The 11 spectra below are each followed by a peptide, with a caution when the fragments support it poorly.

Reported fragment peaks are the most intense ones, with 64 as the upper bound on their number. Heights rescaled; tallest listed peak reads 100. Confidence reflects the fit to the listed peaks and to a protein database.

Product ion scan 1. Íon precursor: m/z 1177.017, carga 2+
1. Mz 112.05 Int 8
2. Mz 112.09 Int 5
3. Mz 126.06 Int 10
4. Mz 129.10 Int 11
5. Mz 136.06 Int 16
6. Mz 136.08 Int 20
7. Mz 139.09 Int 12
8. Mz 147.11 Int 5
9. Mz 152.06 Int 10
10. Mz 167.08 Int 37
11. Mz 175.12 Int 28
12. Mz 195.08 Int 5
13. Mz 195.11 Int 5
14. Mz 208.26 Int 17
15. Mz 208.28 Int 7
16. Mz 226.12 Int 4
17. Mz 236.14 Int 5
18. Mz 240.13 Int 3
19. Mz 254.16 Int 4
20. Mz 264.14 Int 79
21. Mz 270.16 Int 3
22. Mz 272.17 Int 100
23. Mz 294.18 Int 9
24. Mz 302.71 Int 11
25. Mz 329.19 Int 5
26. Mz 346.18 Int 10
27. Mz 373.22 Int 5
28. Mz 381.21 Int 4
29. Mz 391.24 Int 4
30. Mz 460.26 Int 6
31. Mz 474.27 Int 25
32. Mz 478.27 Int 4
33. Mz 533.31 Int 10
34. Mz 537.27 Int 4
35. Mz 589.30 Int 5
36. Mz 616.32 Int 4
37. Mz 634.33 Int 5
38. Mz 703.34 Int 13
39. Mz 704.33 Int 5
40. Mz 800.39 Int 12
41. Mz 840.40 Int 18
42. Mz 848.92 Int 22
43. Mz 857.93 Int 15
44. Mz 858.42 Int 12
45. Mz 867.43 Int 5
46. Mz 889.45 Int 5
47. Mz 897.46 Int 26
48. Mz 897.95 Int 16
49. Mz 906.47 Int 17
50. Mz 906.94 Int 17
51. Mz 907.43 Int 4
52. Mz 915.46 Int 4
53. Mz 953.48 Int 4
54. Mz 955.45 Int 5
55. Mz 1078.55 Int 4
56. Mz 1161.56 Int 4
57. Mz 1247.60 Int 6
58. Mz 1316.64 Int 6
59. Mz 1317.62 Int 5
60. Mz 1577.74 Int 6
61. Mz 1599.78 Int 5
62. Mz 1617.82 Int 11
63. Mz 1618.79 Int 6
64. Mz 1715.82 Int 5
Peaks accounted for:
272.17	y2
175.12	y1
474.27	y4
136.08	immonium Y
840.40	y7
906.47	y17-H3PO4++
857.93	y16-H3PO4++
703.34	y6
1617.82	y15-H3PO4
346.18	b3-H3PO4
294.18	internal-PPV
1247.60	y11-H3PO4
112.09	immonium R-NH3
589.30	y5
373.22	y3
955.45	y17++
391.24	internal-PPPV
381.21	internal-PPVS
953.48	y8
478.27	internal-PPPVS
1161.56	y10-NH3
Interpretation: IYS[Phospho]PPPVSSS[Phospho]PQLHNDTTPR
ID confidence: more likely than not
Other contenders: IYS[Phospho]PPPVSS[Phospho]SPQLHNDTTPR [less likely]; IYS[Phospho]PPPVS[Phospho]SSPQLHNDTTPR [less likely]
Too few site-determining ions to place the modification firmly.
From protein: Fso1 (so, Q7SDK1)
Residues: 140-159

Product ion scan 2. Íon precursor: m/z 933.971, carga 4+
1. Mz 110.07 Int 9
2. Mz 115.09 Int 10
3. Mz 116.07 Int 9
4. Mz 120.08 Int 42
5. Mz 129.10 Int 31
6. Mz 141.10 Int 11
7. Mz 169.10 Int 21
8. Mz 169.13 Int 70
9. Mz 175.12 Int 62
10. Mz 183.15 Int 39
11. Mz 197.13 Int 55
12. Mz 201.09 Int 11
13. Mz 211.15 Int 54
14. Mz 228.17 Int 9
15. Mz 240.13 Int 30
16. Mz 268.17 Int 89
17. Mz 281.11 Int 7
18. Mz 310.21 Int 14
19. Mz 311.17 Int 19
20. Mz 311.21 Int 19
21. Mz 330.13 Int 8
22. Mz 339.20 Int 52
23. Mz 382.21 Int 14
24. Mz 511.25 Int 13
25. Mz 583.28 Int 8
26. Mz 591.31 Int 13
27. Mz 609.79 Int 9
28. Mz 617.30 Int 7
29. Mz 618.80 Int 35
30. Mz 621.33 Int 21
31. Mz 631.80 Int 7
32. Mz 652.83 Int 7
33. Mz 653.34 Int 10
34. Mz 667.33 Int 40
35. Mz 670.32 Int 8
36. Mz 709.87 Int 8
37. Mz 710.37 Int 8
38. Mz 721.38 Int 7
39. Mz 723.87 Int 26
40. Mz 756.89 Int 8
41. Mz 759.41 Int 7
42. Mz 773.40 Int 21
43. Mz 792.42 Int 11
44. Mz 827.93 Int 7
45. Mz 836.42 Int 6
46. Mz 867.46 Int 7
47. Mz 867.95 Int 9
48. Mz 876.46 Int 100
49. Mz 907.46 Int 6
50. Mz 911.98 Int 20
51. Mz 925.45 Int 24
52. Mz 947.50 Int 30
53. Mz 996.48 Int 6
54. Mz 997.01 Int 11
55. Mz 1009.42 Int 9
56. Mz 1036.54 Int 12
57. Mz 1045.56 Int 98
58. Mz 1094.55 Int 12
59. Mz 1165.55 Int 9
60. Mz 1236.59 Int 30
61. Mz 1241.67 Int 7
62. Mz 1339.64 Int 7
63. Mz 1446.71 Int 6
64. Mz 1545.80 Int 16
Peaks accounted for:
876.46	y18-H3PO4++
1045.56	y22-H3PO4++
268.17	b3-NH3
169.13	internal-VP-CO
175.12	y1
197.13	internal-VP
211.15	b2-NH3
339.20	internal-PVAA
667.33	b13++
618.80	b12++
240.13	internal-AAP
947.50	y20-H3PO4++
1236.59	b12
723.87	b14++
925.45	y18++
621.33	y12-H3PO4++
773.40	b15++
169.10	internal-AP
911.98	y19-H3PO4++
311.17	internal-AAPA
1545.80	b15
382.21	b4-H2O
310.21	internal-PLV
591.31	y5
511.25	internal-PAAAAE
1094.55	y22++
141.10	internal-AP-CO
201.09	internal-EA
792.42	y16-H3PO4++
1165.55	b11
110.07	immonium H
228.17	b2
609.79	b12-H2O++
670.32	y12++
330.13	internal-EAE
583.28	b11++
756.89	y15-H3PO4++
1339.64	y12
721.38	y14-H3PO4++
759.41	y7-H3PO4
827.93	y17-H3PO4++
617.30	y18+++
1241.67	y12-H3PO4
1446.71	b14
836.42	b8
996.48	y20++
907.46	b9
Interpretation: VKGDLGHEAEEAPLVPVAAPAAAAEPAASRVS[Phospho]STLDR
ID confidence: more likely than not
Other contenders: VKGDLGHEAEEAPLVPVAAPAAAAEPAAS[Phospho]RVSSTLDR [less likely]
Too few site-determining ions to place the modification firmly.
From protein: Coatomer subunit delta (NCU00493, Q7RWT5)
Residues: 237-273

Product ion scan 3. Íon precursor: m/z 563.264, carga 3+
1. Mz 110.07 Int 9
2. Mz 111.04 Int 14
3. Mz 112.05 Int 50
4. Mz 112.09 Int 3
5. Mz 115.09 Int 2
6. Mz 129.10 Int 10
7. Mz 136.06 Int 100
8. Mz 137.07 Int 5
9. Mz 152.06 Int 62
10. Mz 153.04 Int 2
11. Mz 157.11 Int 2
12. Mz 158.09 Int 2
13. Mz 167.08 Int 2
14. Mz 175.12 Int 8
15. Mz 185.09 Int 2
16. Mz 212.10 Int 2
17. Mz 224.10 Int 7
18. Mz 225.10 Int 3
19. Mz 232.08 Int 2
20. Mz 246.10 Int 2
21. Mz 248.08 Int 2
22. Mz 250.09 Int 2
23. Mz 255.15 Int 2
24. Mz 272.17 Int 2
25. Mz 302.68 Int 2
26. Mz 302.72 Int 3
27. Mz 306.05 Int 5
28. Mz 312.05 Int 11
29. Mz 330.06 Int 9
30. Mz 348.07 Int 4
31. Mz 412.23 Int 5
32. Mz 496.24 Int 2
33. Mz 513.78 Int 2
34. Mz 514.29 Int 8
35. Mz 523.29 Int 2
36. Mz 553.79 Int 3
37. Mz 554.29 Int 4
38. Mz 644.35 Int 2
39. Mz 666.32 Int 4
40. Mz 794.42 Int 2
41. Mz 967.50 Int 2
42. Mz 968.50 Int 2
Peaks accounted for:
175.12	y1
412.23	b4-H3PO4
666.32	y5
112.09	immonium R-NH3
158.09	y1-NH3
255.15	b5-H3PO4++
157.11	y1-H2O
794.42	y6
Interpretation: RTAT[Phospho]PDTAKQEAYR
ID confidence: more likely than not
Other contenders: RT[Phospho]ATPDTAKQEAYR [less likely]; RTATPDT[Phospho]AKQEAYR [less likely]
Too few site-determining ions to place the modification firmly.
From protein: Developmental and secondary metabolism regulator ve-1 (ve-1, Q1K5S5)
Residues: 261-274

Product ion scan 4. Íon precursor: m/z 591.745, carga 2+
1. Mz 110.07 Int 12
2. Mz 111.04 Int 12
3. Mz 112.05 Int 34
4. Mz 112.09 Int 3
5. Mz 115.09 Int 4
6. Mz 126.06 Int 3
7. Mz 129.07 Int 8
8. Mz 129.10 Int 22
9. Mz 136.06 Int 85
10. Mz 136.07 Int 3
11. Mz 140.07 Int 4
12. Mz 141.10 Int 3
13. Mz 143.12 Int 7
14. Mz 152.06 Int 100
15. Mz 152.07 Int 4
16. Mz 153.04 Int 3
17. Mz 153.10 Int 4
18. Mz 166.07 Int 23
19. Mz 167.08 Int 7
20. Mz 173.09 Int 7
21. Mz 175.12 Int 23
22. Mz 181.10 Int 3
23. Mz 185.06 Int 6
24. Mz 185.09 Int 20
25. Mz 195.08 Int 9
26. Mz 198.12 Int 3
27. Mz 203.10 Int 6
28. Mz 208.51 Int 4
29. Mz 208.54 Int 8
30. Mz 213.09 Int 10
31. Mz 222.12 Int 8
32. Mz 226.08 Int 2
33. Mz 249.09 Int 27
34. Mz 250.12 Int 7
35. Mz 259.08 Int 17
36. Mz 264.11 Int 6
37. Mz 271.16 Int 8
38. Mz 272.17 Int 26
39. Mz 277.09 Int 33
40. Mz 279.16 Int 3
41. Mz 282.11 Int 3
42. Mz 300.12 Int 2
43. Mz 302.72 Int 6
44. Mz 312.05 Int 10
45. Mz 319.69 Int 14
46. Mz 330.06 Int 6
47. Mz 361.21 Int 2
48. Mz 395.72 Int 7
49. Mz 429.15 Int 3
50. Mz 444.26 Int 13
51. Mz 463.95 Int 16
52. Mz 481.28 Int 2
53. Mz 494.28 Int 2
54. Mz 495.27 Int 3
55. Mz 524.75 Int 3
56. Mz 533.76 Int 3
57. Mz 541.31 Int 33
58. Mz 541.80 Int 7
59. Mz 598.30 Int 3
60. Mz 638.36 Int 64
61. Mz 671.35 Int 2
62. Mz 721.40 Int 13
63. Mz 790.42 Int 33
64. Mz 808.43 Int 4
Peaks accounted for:
638.36	y6
277.09	b2
541.31	y5
249.09	a2
175.12	y1
259.08	b2-H2O
319.69	y6++
444.26	y4
721.40	y7-H3PO4
213.09	b2-CH4SO
271.16	y5++
808.43	y8-H3PO4
112.09	immonium R-NH3
361.21	y7-H3PO4++
300.12	b3-CH4SO
Interpretation: M[Oxidation]EST[Phospho]PPPATR
ID confidence: highly likely
Other contenders: nothing close
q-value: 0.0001
From protein: Coronin (crn, Q7RXM4)
Residues: 427-436

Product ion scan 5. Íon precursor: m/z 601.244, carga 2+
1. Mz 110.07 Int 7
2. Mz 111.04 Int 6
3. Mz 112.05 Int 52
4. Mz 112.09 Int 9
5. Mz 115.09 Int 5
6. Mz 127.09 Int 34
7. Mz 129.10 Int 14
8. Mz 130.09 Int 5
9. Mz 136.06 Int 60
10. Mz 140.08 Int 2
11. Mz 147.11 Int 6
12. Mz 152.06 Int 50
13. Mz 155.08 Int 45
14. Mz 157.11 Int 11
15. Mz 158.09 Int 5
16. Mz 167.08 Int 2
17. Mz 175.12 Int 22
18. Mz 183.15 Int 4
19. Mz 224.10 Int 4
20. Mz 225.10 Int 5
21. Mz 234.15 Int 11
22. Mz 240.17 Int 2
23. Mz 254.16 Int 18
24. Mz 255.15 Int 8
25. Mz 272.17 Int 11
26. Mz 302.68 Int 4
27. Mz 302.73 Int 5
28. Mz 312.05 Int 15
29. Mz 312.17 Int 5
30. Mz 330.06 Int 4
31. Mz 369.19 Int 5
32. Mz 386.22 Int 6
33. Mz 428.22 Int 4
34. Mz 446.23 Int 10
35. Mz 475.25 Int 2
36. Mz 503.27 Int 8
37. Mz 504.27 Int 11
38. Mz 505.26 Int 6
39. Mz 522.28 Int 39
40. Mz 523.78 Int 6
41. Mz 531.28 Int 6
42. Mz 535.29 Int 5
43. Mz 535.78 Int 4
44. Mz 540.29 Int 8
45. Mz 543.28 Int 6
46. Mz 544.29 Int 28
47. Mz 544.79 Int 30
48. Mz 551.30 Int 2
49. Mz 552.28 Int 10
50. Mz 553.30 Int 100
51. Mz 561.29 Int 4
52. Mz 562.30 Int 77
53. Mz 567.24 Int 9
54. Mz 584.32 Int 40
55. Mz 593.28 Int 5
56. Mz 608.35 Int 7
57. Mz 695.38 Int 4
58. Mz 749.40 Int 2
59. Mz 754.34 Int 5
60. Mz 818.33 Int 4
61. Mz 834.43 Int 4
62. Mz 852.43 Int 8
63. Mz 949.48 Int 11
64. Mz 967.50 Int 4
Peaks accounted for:
155.08	b2
127.09	a2
129.10	y1-H2O
234.15	y2
446.23	y4
147.11	y1
130.09	y1-NH3
428.22	y4-H2O
240.17	a3
Interpretation: GPIS[Phospho]M[Oxidation]SSPDSK
ID confidence: about even
Other contenders: GPISM[Oxidation]S[Phospho]SPDSK [less likely]; GPISM[Oxidation]SS[Phospho]PDSK [less likely]
Too few site-determining ions to place the modification firmly.
From protein: UBA domain-containing protein (NCU01189, Q1K848)
Residues: 754-764

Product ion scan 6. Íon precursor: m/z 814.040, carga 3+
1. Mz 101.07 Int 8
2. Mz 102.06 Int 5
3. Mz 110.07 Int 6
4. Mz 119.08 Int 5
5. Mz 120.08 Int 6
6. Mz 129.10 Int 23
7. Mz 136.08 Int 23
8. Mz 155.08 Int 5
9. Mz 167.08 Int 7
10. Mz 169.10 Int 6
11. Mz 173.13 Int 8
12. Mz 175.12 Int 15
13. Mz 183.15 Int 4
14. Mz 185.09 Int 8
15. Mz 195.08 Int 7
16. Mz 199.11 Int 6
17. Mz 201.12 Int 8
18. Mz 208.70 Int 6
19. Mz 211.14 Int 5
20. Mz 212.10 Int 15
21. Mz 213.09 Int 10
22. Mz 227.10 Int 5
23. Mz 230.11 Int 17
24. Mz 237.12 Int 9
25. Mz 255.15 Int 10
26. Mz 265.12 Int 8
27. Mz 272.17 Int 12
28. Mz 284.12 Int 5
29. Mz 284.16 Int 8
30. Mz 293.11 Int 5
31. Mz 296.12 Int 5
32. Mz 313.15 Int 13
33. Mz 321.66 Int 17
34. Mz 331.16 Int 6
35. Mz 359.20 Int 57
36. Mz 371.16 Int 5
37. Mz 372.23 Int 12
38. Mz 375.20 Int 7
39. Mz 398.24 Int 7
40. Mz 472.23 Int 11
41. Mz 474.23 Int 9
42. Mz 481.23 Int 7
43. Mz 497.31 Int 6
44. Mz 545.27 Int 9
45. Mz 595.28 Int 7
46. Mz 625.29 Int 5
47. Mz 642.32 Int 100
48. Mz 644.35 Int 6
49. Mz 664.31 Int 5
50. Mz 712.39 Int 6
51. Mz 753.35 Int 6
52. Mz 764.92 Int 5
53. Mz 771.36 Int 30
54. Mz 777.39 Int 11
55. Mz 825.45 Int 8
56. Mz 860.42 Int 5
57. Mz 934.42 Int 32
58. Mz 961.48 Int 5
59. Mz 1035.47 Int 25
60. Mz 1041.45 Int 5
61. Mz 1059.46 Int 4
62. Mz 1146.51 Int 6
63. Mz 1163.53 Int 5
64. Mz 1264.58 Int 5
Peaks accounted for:
642.32	y6
359.20	y3
934.42	y8
771.36	y7
1035.47	y9
136.08	immonium Y
230.11	internal-TQ
321.66	y6++
212.10	internal-TQ-H2O
175.12	y1
313.15	y6-NH3++
272.17	y2
777.39	b7-H3PO4
255.15	y2-NH3
237.12	internal-TY-CO
545.27	y5
474.23	y4
173.13	internal-TV-CO
101.07	immonium Q
185.09	internal-SP
265.12	internal-TY
201.12	internal-TV
595.28	b5
167.08	internal-SP-H2O
398.24	b4-H3PO4
753.35	y7-H2O
1146.51	y10-NH3
331.16	internal-TQT
497.31	b5-H3PO4
169.10	internal-PA
199.11	b2-NH3
284.12	internal-PAD
625.29	y6-NH3
1264.58	y11
371.16	internal-PADS
102.06	immonium E
227.10	internal-EP
1163.53	y10
664.31	b6-H3PO4
293.11	internal-YE
1059.46	b9-H2O
Interpretation: KSS[Phospho]IVS[Phospho]ITTVTQTYEPADSPR
ID confidence: about even
Other contenders: KS[Phospho]SIVS[Phospho]ITTVTQTYEPADSPR [less likely]
Too few site-determining ions to place the modification firmly.
From protein: Orotidine 5'-phosphate decarboxylase (pyr-4, P05035)
Residues: 207-227

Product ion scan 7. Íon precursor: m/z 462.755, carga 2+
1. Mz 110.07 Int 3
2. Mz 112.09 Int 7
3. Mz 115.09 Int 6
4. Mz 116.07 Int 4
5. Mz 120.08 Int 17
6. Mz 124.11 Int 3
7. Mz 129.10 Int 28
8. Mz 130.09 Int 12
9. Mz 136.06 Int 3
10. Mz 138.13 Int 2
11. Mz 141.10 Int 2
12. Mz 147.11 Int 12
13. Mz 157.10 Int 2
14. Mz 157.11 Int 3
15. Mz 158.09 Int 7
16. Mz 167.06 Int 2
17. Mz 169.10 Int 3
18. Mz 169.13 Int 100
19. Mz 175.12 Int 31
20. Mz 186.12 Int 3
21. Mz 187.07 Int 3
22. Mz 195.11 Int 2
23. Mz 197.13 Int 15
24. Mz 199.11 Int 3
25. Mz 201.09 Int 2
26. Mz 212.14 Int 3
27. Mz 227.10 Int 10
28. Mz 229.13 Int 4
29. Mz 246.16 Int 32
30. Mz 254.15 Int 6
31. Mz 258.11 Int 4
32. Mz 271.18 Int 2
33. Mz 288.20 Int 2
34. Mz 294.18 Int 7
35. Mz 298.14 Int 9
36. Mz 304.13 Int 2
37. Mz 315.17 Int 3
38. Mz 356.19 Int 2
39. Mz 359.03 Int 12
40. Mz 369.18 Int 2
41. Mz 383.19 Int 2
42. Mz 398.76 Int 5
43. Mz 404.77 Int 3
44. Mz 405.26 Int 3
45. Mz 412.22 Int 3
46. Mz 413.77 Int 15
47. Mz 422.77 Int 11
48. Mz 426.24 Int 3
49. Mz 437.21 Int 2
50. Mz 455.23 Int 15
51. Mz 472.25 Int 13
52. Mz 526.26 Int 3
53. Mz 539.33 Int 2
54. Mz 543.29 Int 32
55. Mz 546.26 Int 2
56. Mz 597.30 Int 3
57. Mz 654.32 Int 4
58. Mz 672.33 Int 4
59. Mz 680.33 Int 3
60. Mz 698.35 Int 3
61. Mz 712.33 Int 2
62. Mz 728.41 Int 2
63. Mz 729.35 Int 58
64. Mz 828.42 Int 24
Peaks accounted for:
175.12	y1
413.77	prec-H3PO4++
158.09	y1-NH3
112.09	immonium R-NH3
157.11	y1-H2O
426.24	b4-H3PO4
288.20	y2
539.33	b5-H3PO4
271.18	y2-NH3
Interpretation: RS[Phospho]SLLLR
ID confidence: about even
Other contenders: RSS[Phospho]LLLR [less likely]; RSS[Phospho]ILLR [less likely]

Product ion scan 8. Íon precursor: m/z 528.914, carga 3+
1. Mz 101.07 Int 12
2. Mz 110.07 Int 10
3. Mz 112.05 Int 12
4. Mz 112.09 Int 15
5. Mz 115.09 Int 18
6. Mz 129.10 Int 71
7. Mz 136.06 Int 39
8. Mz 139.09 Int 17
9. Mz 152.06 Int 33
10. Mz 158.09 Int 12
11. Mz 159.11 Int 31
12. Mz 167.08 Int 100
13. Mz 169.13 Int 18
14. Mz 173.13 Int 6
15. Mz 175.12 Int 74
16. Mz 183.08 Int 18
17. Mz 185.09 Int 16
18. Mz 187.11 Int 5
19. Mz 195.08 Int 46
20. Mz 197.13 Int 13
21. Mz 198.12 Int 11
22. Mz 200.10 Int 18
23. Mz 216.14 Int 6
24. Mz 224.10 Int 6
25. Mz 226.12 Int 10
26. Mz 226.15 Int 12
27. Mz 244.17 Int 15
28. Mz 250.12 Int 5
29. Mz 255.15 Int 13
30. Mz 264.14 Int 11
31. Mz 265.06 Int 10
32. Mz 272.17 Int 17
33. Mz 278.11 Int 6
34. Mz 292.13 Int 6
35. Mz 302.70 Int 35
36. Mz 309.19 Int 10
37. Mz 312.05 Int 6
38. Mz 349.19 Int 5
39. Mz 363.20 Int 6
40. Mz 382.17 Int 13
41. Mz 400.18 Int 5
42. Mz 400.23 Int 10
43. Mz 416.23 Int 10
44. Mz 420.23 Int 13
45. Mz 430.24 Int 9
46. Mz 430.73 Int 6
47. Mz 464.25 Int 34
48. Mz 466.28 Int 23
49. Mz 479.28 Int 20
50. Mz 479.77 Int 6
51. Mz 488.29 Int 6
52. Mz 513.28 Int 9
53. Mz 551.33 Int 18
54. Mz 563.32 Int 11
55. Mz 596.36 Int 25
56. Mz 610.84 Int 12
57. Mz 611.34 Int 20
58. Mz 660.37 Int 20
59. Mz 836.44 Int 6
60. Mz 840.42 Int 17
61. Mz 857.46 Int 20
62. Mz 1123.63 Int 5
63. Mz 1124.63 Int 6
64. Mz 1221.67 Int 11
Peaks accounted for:
175.12	y1
464.25	y4
857.46	y8-H3PO4
660.37	y6
183.08	b2-NH3
200.10	b2
112.09	immonium R-NH3
158.09	y1-NH3
101.07	immonium Q
563.32	y5
363.20	y3
Interpretation: AQETTVQS[Phospho]PVTTSR
ID confidence: highly likely
Other contenders: nothing close
From protein: Pinin/SDK/MemA protein domain-containing protein (NCU00349, Q7RZL6)
Residues: 99-112

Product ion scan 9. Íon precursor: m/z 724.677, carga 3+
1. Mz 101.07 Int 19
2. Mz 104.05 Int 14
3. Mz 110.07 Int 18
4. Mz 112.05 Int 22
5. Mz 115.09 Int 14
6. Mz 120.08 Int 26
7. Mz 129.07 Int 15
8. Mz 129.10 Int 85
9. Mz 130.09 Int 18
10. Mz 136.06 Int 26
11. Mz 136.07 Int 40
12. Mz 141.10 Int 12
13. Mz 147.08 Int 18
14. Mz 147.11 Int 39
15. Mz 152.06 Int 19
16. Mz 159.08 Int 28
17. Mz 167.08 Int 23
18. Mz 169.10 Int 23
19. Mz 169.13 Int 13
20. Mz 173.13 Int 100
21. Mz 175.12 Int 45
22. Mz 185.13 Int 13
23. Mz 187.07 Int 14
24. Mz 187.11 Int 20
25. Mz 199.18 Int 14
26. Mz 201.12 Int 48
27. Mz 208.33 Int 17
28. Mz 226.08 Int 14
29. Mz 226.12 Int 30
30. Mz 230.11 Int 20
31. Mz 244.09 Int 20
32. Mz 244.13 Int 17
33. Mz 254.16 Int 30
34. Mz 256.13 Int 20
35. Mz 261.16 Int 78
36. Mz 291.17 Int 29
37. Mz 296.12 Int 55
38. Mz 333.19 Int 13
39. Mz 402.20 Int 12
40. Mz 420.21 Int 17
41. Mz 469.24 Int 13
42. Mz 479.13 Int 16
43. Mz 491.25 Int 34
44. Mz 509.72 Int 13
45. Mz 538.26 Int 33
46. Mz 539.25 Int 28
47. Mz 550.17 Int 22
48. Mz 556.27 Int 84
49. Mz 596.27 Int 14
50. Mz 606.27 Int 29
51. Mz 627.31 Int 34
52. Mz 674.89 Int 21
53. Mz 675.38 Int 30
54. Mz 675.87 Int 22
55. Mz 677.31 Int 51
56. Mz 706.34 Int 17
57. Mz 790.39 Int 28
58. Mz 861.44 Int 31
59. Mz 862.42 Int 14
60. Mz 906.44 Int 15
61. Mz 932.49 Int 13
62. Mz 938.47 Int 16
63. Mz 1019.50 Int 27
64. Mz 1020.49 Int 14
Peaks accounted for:
129.10	y1-H2O
677.31	y7
175.12	b3-H2O++
147.11	y1
491.25	y5
861.44	y9
254.16	b2
291.17	y3
606.27	y6
790.39	y8
1019.50	y11
230.11	internal-SAA
130.09	y1-NH3
420.21	y4
402.20	y4-H2O
Interpretation: RPLS[Phospho]TASSSSVSAALADAEGSK
ID confidence: less likely
Other contenders: RPLSTASSS[Phospho]SVSAALADAEGSK [less likely]; RPLSTAS[Phospho]SSSVSAALADAEGSK [less likely]; RPLSTASSSS[Phospho]VSAALADAEGSK [less likely]
Too few site-determining ions to place the modification firmly.

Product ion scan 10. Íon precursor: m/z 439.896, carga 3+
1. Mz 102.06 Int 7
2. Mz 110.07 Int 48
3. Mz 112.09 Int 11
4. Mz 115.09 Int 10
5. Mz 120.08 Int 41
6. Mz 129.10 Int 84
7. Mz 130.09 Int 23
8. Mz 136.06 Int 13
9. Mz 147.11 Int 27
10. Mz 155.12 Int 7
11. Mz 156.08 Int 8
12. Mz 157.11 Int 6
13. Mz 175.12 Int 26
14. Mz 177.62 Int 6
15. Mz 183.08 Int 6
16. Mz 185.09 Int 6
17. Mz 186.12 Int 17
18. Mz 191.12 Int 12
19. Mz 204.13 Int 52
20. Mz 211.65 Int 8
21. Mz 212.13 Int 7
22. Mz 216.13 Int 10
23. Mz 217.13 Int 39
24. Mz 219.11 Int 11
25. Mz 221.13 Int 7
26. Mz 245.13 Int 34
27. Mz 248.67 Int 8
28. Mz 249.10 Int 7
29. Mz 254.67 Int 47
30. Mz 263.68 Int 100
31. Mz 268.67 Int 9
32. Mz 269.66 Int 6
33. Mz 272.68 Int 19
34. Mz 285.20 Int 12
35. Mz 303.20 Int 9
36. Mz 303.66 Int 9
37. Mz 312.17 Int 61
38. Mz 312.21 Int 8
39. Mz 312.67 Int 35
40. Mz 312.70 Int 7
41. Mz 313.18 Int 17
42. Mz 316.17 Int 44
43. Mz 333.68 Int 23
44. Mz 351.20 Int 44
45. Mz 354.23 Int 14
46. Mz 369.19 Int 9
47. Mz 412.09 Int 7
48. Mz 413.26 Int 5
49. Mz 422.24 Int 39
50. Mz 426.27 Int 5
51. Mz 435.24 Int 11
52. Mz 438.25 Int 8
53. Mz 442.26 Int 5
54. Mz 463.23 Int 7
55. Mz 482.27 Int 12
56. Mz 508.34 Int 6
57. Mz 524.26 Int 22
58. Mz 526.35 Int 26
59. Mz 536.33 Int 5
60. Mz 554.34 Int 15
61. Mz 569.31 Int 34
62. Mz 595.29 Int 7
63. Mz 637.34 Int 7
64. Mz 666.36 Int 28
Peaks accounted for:
129.10	y1-H2O
204.13	y2
316.17	internal-PFA
351.20	y3
120.08	immonium F
422.24	y4
569.31	y5
666.36	y6
147.11	y1
130.09	y1-NH3
333.68	y6++
186.12	y2-H2O
554.34	b5-H3PO4
354.23	b3-H3PO4
285.20	b2
112.09	immonium R-NH3
463.23	internal-PFAF
221.13	b4-H3PO4++
177.62	b3-H3PO4++
Interpretation: RKS[Phospho]SLPFAFGK
ID confidence: more likely than not
Other contenders: RKSS[Phospho]LPFAFGK [less likely]
Too few site-determining ions to place the modification firmly.
From protein: PH domain-containing protein (NCU00935, Q7SFB2)
Residues: 465-475

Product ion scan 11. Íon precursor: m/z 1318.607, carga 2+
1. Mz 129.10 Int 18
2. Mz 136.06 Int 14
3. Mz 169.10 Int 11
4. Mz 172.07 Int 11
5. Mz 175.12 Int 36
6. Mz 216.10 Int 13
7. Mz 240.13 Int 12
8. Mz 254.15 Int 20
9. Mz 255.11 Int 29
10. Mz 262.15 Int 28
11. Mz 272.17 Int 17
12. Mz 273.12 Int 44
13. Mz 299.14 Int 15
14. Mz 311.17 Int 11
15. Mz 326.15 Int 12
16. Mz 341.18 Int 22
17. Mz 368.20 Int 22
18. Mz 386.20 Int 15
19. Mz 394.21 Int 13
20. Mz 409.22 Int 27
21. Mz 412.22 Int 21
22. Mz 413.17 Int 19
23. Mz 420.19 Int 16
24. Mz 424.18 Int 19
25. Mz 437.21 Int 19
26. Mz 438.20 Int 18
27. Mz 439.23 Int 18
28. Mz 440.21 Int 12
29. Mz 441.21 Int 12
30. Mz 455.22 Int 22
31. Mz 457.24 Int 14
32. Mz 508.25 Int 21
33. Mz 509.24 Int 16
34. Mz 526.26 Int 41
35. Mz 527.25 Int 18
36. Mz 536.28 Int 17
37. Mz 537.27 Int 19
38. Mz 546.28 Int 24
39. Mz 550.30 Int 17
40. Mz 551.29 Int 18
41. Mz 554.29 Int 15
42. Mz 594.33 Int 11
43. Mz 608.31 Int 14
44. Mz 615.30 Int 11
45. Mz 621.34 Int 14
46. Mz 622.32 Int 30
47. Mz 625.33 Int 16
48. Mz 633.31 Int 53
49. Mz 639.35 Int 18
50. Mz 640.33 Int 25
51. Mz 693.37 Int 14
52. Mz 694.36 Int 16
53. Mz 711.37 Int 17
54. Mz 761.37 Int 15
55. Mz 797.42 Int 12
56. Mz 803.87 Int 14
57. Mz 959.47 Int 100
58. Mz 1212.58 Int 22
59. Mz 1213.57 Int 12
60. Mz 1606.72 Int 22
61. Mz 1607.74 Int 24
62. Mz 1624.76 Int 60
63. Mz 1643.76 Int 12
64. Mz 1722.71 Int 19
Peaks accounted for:
959.47	y8
1624.76	y15-H3PO4
633.31	y5
273.12	b3
526.26	b6-H2O
175.12	y1
255.11	b3-H2O
262.15	y2
409.22	y3
640.33	b7-NH3
546.28	y4
1212.58	y11-H3PO4
1722.71	y15
639.35	b7-H2O
527.25	b6-NH3
439.23	b5-H2O
711.37	b8-NH3
299.14	internal-PSN
761.37	y6
386.20	b4
457.24	b5
216.10	internal-NT
326.15	internal-NNP
440.21	b5-NH3
797.42	b9-H2O
172.07	b2
615.30	y5-H2O
Interpretation: GNTLASIASVPSNNPSS[Phospho]PTQSHFSR
ID confidence: highly likely
Other contenders: GNTLASIASVPSNNPS[Phospho]SPTQSHFSR [less likely]
Too few site-determining ions to place the modification firmly.
From protein: RNA binding protein Jsn1 (NCU06199, Q7SBC4)
Residues: 234-258

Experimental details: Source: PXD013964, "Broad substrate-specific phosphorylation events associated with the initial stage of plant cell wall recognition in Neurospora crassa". Taxonomy: Neurospora crassa. The peptides come from proteins digested with trypsin. Data acquired on Q Exactive.